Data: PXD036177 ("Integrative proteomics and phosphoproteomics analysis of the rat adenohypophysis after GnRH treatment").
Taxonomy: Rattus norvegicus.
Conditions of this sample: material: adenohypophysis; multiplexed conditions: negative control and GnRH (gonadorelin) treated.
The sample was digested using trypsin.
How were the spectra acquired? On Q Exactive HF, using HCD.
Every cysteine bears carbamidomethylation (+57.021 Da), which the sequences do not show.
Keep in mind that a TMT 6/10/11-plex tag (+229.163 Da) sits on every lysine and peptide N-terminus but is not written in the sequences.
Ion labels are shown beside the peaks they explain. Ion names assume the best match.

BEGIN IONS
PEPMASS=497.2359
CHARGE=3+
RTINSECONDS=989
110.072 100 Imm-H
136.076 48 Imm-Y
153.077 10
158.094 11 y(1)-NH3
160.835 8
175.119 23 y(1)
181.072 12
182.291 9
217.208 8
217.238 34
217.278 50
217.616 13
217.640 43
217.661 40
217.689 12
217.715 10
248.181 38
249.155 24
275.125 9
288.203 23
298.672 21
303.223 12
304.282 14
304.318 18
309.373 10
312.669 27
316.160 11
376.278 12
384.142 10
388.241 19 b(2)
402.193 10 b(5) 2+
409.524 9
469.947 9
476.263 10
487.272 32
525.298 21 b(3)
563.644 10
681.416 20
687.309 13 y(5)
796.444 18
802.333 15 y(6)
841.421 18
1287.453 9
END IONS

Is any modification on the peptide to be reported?
None.

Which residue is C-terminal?
R, that is, arginine.

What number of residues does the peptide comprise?
It contains 10 residues.

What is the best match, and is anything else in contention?
ASHYDEYYGR
Match confidence: 0.98
Other candidates: none

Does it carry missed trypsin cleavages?
The peptide contains none.

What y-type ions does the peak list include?
y1, y5 and y6.